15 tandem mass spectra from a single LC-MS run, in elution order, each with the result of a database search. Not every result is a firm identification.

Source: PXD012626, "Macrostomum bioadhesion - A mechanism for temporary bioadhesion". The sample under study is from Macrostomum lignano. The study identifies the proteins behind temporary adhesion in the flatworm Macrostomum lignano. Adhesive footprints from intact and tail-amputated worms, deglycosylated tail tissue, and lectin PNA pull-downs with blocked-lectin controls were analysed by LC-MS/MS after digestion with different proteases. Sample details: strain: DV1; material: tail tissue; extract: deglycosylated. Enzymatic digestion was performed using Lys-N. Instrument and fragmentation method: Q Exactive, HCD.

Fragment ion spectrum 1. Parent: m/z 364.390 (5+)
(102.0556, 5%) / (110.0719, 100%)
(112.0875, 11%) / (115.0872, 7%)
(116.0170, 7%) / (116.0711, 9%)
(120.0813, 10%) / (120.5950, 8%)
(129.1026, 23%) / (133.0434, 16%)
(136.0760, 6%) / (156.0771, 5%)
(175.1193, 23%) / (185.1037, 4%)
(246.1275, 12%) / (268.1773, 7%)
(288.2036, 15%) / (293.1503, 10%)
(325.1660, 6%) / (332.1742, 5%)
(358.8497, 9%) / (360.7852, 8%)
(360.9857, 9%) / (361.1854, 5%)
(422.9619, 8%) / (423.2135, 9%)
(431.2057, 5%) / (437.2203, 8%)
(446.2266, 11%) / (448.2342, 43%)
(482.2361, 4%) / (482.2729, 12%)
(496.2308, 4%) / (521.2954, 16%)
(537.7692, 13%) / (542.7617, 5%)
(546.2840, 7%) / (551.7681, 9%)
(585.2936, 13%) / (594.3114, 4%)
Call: KRC[Carbamidomethyl]SGRIC[Carbamidomethyl]TLHC[Carbamidomethyl]IR isolated at M+1, probability 0.90
Cleavages seen: 4 of 13
Explained peaks: 110.07: imm. H, 112.09: imm. R-NH3, 133.04: imm. C(cam), 175.12: y1, 268.18: b2-NH3, 288.20: y2, 293.15: y4++, 360.79: parent-NH3^5, 360.99: parent-NH3^5 isotope, 361.19: parent-NH3^5 2nd isotope, 431.21: y3-NH3, 448.23: y3, 551.77: b9-NH3++, 585.29: y4

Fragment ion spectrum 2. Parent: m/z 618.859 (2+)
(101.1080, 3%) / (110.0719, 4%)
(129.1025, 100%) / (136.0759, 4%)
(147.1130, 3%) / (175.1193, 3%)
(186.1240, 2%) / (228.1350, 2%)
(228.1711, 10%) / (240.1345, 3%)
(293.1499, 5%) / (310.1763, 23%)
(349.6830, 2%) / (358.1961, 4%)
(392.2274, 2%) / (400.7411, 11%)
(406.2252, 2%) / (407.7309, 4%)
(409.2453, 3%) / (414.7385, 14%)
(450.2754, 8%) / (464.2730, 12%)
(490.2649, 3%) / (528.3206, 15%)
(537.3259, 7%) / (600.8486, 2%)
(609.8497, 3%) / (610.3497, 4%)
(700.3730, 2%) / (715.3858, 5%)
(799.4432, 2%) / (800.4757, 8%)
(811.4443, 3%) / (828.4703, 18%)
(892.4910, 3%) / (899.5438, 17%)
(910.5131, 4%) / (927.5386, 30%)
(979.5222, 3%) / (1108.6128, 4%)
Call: KGSSRQAIVKY, probability 0.99
Cleavages seen: 6 of 10
Explained peaks: 101.11: a1, 136.08: imm. Y, 186.12: b2, 228.17: VK internal, 293.15: y2-NH3, 310.18: y2, 349.68: b7-NH3++, 358.20: b7++, 406.23: b8-NH3++, 409.25: y3, 414.74: b8++, 464.27: b9++, 528.32: b10++, 609.85: parent-H2O++, 610.35: parent-NH3++, 715.39: b7, 800.48: a8, 811.44: b8-NH3, 828.47: b8, 899.54: a9, 910.51: b9-NH3, 927.54: b9, 1108.61: y10

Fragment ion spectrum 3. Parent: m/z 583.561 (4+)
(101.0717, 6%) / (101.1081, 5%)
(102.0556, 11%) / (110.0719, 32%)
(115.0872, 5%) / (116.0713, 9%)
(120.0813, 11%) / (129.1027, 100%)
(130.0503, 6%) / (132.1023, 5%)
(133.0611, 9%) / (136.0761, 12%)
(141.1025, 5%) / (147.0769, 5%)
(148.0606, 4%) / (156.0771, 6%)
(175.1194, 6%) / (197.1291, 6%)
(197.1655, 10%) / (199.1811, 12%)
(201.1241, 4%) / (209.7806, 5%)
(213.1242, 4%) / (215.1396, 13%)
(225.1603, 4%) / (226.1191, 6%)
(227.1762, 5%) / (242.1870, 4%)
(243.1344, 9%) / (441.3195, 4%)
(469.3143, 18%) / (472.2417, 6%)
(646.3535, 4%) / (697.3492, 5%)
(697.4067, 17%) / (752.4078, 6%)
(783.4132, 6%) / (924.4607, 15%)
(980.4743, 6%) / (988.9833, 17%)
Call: KLLEGEETRINQHHRTQEL, probability 0.90
Cleavages seen: 6 of 18
Explained peaks: 101.07: imm. Q, 101.11: a1, 102.06: imm. E, 110.07: imm. H, 132.10: y1, 225.16: b2-NH3, 242.19: b2, 243.13: y2-H2O, 472.24: y4-H2O, 646.35: y5, 697.35: y17+++, 783.41: y6, 924.46: y15++, 980.47: y16-NH3++, 988.98: y16++

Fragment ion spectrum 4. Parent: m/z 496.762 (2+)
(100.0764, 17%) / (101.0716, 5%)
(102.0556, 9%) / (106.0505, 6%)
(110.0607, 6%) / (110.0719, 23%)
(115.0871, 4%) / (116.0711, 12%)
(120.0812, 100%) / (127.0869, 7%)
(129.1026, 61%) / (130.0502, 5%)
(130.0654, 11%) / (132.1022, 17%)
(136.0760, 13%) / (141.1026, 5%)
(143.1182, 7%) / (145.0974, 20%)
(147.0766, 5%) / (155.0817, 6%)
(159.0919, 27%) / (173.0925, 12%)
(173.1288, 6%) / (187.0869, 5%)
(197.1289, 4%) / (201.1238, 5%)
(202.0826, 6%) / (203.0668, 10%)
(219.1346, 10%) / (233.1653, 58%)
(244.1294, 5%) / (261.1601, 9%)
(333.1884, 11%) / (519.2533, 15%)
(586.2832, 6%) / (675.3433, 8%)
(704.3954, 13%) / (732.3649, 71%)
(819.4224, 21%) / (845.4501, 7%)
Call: FLGGVADRAS, probability 0.99
Cleavages seen: 6 of 9
Explained peaks: 106.05: y1, 120.08: imm. F, 233.17: a2, 261.16: b2, 333.19: y3, 519.25: y5, 675.34: y7, 732.36: y8, 845.45: y9

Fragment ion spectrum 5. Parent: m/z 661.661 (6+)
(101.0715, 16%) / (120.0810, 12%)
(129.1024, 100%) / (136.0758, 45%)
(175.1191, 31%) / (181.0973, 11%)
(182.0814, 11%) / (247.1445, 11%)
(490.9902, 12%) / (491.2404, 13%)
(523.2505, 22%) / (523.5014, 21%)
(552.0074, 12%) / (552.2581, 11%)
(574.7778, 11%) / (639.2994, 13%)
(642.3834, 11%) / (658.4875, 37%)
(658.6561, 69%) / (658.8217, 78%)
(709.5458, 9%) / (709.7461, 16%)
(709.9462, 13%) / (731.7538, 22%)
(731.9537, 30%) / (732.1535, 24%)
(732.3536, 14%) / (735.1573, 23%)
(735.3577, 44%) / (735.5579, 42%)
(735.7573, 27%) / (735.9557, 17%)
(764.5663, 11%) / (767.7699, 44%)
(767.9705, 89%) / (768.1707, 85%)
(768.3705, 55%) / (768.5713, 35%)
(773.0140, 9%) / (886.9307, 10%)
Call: KYQQQLREIQSQVEDEQRQRDEAREQAMSAER isolated at M+2, probability 0.60
Explained peaks: 101.07: imm. Q, 136.08: imm. Y, 175.12: y1, 574.78: y10++, 639.30: y11++, 658.49: parent-NH3^6, 658.66: parent-NH3^6 isotope, 658.82: parent-NH3^6 2nd isotope

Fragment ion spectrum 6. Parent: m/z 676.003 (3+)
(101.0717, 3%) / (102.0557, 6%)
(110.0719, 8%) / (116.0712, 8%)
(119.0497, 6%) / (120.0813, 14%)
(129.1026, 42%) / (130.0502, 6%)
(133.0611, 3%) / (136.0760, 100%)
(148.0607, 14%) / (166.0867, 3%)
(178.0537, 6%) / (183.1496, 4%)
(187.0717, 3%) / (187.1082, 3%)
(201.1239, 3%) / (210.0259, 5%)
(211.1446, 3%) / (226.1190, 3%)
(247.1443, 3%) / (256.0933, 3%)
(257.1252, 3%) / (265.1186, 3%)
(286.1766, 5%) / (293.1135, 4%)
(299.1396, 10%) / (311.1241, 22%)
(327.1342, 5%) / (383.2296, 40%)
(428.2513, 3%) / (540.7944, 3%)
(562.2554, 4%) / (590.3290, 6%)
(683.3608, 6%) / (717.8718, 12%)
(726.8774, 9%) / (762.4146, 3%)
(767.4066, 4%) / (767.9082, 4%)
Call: KIADVRPNDAVGESVYYE isolated at M+1, probability 0.90
Cleavages seen: 7 of 17
Explained peaks: 102.06: imm. E, 130.05: y1-H2O, 136.08: imm. Y, 148.06: y1, 187.07: AD internal, 187.11: SV internal, 293.11: y2-H2O, 299.14: YY-CO internal, 311.12: y2, 327.13: YY internal, 428.25: b4, 540.79: b10++, 590.33: b11++, 683.36: b13++, 717.87: b14-H2O++, 726.88: b14++, 767.41: b15-H2O++, 767.91: b15-H2O++ isotope

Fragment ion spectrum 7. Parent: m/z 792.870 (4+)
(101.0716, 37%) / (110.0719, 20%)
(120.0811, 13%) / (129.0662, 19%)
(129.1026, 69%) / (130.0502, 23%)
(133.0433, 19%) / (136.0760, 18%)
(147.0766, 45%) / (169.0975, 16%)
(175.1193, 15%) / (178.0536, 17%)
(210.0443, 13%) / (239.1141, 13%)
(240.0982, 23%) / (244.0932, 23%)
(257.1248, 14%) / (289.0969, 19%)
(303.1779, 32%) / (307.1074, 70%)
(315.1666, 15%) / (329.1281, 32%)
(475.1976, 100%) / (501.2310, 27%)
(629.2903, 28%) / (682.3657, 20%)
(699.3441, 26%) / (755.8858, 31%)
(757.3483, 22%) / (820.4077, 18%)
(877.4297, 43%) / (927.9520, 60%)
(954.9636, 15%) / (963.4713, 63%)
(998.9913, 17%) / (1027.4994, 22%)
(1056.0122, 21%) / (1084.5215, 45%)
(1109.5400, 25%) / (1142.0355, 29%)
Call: KADGEQQQDGGGAATNELTEVDRDLHEQR isolated at M+1, probability 0.85; KADGEQQQ[Deamidated]DGGGAATNELTEVDRDLHEQR, probability 0.10
The extra dalton could be deamidation or an isotope peak.
Cleavages seen: 18 of 28
Explained peaks for the first candidate: 101.07: imm. Q, 110.07: imm. H, 129.07: GA internal, 175.12: y1, 244.09: QD internal, 257.12: QQ internal, 303.18: y2, 315.17: b3, 501.23: b5, 629.29: b6, 682.37: y5, 699.34: y11++, 755.89: y12++, 757.35: b7, 820.41: y13++, 877.43: y14++, 927.95: y15++, 954.96: y16-NH3++, 963.47: y16++, 998.99: y17++, 1027.50: y18++, 1056.01: y19++, 1084.52: y20++, 1142.04: y21++

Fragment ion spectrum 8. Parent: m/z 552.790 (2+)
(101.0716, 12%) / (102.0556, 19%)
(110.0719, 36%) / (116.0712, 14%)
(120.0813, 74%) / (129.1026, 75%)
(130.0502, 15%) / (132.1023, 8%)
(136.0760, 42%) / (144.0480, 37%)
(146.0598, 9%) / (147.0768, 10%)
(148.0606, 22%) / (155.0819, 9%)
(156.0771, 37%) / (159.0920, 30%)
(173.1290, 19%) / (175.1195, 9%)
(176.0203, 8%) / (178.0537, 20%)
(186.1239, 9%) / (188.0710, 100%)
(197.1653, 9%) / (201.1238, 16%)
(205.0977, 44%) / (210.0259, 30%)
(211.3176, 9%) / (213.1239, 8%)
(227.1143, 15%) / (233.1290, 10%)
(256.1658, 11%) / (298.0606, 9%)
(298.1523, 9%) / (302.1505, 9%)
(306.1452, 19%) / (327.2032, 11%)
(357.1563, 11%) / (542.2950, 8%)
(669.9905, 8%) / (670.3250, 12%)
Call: KLDGQLGSTW, probability 0.85
Cleavages seen: 3 of 9
Explained peaks: 101.07: imm. Q, 159.09: imm. W, 205.10: y1, 306.15: y2, 542.30: b5

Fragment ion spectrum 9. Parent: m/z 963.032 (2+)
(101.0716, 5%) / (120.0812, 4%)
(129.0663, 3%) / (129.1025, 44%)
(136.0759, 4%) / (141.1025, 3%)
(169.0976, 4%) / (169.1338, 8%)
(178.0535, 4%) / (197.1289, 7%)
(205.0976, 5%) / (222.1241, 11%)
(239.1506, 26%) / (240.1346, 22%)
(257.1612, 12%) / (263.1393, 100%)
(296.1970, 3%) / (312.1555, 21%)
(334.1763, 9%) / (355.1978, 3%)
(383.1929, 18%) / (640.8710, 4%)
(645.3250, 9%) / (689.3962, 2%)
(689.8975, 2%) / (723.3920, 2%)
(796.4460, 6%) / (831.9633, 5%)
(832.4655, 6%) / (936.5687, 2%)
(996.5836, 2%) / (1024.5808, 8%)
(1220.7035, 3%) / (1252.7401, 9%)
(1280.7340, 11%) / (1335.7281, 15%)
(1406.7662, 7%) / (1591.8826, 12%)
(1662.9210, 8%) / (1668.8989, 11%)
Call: KQPVVIRDSGSLPVDAPF, probability 0.90
Cleavages seen: 6 of 17
Explained peaks: 101.07: imm. Q, 120.08: imm. F, 141.10: AP-CO internal, 169.10: AP internal, 169.13: PV-CO internal, 197.13: PV internal, 239.15: b2-H2O, 240.13: b2-NH3, 257.16: b2, 263.14: y2, 296.20: PVV internal, 312.16: PVD internal, 334.18: y3, 355.20: GSLP internal, 383.19: PVDA internal, 640.87: b12++, 645.33: y6, 689.40: b13++, 689.90: b13++ isotope, 796.45: b15++, 831.96: b16++, 832.47: b16++ isotope, 936.57: b8, 1252.74: a12, 1280.73: b12, 1591.88: b15, 1662.92: b16, 1668.90: y16

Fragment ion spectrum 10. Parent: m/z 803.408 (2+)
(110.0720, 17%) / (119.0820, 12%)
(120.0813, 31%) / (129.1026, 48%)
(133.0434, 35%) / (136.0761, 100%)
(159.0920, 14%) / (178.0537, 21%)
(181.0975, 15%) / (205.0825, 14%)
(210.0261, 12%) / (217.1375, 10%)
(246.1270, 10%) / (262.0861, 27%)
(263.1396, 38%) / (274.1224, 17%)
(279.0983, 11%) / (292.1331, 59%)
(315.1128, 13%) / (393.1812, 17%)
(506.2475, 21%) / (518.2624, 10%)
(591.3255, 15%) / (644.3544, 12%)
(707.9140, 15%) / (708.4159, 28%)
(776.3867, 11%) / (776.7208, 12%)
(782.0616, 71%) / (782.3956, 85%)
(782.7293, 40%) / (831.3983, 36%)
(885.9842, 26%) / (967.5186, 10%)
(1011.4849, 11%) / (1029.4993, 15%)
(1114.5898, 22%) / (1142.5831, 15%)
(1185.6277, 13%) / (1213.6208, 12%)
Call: LRC[Carbamidomethyl]VGMNPTIATC[Carbamidomethyl]L, probability 0.90
Cleavages seen: 5 of 13
Explained peaks: 133.04: imm. C(cam), 274.12: y2-H2O, 292.13: y2, 393.18: y3, 506.25: b9-H2O++, 831.40: b7, 1011.48: b9-H2O, 1029.50: b9, 1114.59: a10, 1142.58: b10, 1185.63: a11, 1213.62: b11

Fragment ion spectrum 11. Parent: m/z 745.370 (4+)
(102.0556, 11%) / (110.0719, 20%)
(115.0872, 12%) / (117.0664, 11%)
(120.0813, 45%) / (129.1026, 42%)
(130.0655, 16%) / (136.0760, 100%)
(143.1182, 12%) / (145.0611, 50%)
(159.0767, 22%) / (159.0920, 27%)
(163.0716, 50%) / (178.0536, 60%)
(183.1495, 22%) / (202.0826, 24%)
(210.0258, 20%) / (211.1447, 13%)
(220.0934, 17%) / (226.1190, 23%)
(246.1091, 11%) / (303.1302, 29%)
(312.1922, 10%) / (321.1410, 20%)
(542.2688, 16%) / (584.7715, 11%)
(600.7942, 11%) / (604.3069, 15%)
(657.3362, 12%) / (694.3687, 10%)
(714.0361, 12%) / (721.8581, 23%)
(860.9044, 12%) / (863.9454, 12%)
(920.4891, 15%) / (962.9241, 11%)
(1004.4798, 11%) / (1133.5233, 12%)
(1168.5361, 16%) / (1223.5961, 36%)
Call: KRFFDANYTGIEYDALAARGGEPITGSG isolated at M+2, probability 0.90
Cleavages seen: 9 of 27
Explained peaks: 102.06: imm. E, 120.08: imm. F, 136.08: imm. Y, 145.06: y2-H2O, 159.08: TG internal, 163.07: y2, 183.15: PI-CO internal, 202.08: y3-H2O, 211.14: PI internal, 220.09: y3, 246.11: TGS internal, 303.13: y4-H2O, 312.19: PIT internal, 321.14: y4, 600.79: b10++, 657.34: b11++, 694.37: b5, 721.86: b12++, 860.90: b14++, 1223.60: b22++

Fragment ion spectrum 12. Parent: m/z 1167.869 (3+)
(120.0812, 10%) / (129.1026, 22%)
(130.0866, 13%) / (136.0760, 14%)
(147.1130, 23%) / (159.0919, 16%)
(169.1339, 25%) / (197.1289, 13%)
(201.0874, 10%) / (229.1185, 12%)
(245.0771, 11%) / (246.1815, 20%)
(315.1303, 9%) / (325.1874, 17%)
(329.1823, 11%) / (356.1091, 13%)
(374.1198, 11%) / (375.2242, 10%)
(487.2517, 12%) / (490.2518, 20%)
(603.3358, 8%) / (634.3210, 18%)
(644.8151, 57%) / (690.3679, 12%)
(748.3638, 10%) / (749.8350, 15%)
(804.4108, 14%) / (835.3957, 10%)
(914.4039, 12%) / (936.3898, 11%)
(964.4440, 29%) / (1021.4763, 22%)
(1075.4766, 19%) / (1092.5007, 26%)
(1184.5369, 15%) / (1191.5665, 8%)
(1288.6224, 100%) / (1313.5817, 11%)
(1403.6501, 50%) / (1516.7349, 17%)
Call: KEASAFNSWYENAEEDLLDPVQC[Carbamidomethyl]NSLDEVK isolated at M+1, probability 0.99
Cleavages seen: 23 of 29
Explained peaks: 120.08: imm. F, 129.10: y1-H2O, 130.09: y1-NH3, 136.08: imm. Y, 147.11: y1, 159.09: imm. W, 169.13: PV-CO internal, 197.13: PV internal, 201.09: EA internal, 229.12: DL internal, 245.08: ED internal, 246.18: y2, 315.13: ENA internal, 325.19: PVQ internal, 329.18: b3, 356.11: EED-H2O internal, 374.12: EED internal, 375.22: y3, 487.25: b5, 490.25: y4, 603.34: y5, 634.32: b6, 644.82: y11++, 690.37: y6, 748.36: b7, 749.84: b13++, 804.41: y7, 835.40: b8, 936.39: b16++, 964.44: y8, 1021.48: b9, 1075.48: y9-NH3, 1092.50: y9, 1184.54: b10, 1191.57: y10, 1288.62: y11, 1313.58: b11, 1403.65: y12, 1516.73: y13

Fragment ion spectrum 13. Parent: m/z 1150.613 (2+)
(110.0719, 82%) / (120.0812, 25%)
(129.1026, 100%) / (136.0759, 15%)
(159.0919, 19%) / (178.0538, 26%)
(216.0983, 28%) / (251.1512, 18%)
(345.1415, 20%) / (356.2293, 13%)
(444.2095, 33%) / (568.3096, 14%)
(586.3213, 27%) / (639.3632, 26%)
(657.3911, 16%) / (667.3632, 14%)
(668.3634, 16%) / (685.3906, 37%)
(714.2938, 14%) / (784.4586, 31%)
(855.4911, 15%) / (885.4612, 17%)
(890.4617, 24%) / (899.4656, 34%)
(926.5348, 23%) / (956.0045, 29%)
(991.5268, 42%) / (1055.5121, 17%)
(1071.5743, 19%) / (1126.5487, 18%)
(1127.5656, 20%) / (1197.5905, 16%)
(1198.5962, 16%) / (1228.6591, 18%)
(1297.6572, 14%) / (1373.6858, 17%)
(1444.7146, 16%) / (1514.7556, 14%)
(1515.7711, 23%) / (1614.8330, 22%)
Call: KINTEVVAASVDSPFTHLAWL isolated at M+2, probability 0.90
Cleavages seen: 8 of 20
Explained peaks: 110.07: imm. H, 120.08: imm. F, 159.09: imm. W, 216.10: NT internal, 251.15: HL internal, 345.14: NTE internal, 356.23: b3, 444.21: NTEV internal, 568.31: b5-H2O, 586.32: b5, 639.36: y5, 657.39: a6, 668.36: b6-NH3, 685.39: b6, 784.46: b7, 855.49: b8, 890.46: b17-NH3++, 926.53: b9, 1071.57: y9, 1297.66: b13-NH3, 1514.76: y14, 1515.77: y14 isotope

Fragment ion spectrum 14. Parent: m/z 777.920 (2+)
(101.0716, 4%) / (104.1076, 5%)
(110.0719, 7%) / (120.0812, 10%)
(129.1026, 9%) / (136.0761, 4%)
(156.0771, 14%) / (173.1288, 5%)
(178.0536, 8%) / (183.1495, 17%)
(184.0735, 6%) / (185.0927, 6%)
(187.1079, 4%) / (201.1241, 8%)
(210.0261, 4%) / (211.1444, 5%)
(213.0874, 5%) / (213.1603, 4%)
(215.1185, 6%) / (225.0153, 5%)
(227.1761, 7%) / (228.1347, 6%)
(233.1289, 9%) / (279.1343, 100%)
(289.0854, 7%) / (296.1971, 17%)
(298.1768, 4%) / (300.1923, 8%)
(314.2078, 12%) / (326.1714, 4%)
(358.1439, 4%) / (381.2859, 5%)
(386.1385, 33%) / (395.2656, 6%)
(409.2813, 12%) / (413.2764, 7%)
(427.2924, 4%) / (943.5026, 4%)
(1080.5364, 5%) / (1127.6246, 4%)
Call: VAGAEALLERIFEH, probability 0.55
Explained peaks: 110.07: imm. H, 120.08: imm. F, 156.08: y1, 228.13: b3, 943.50: y7, 1127.62: y9

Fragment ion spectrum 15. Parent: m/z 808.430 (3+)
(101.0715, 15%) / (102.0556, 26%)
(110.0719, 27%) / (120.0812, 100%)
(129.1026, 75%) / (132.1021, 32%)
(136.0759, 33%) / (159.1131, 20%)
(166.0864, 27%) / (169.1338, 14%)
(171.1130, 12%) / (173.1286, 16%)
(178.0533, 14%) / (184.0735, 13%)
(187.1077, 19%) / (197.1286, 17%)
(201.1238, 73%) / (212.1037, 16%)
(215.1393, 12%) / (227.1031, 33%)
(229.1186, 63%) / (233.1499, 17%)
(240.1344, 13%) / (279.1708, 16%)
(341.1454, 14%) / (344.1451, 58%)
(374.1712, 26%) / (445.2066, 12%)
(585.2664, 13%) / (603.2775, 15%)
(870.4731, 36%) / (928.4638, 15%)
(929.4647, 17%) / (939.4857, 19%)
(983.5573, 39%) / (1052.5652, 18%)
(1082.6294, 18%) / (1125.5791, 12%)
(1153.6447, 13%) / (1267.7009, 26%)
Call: KILSGGNEALVANPEFASAVSSIF isolated at M+2, probability 0.90
Cleavages seen: 8 of 23
Explained peaks: 102.06: imm. E, 120.08: imm. F, 166.09: y1, 169.13: b3-H2O++, 279.17: y2, 341.15: NPE internal, 374.17: PEF internal, 445.21: PEFA internal, 603.28: PEFASA internal, 870.47: b9, 928.46: y9, 929.46: y9 isotope, 983.56: b10, 1082.63: b11, 1153.64: b12, 1267.70: b13